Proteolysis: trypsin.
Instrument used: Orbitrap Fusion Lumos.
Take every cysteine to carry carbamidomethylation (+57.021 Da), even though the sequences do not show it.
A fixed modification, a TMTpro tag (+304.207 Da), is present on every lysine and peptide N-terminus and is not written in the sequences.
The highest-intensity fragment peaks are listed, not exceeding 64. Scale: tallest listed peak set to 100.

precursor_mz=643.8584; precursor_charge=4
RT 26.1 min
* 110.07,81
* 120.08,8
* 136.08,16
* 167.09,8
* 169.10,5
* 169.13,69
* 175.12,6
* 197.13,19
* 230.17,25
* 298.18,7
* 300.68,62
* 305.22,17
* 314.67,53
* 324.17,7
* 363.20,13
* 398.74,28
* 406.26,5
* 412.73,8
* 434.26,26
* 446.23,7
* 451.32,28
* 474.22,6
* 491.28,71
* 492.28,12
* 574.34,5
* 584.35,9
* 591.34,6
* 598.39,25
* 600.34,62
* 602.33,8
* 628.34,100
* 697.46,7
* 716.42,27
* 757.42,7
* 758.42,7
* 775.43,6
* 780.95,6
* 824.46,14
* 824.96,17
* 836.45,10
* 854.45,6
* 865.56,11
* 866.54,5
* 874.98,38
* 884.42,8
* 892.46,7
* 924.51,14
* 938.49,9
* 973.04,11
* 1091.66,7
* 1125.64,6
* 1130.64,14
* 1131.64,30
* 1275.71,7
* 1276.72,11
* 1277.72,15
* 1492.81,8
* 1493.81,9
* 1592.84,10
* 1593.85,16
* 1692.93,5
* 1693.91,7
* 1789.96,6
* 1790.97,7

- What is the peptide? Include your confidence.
  EGHPVTSEPSRPEPAVFK 99%

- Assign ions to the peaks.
  immonium H 110.07, immonium F 120.08, internal-PA 169.10, internal-PV-CO 169.13, internal-PV 197.13, internal-PVT 298.18, tag ion 305.22, b3^2 314.67, b4^2 363.20, a1 406.26, b5^2 412.73, b1 434.26, y1 451.32, b2 491.28, y2 598.39, a3 600.34, b3 628.34, y3 697.46, y10^2 716.42, y11^2 780.95, b5 824.46, b13^2 854.45, y5 865.56, y13^2 874.98, y14^2 924.51, b15^2 938.49, y15^2 973.04, y7 1091.66

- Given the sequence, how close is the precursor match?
  Error in ppm: +4.0 (calculated m/z 643.8558).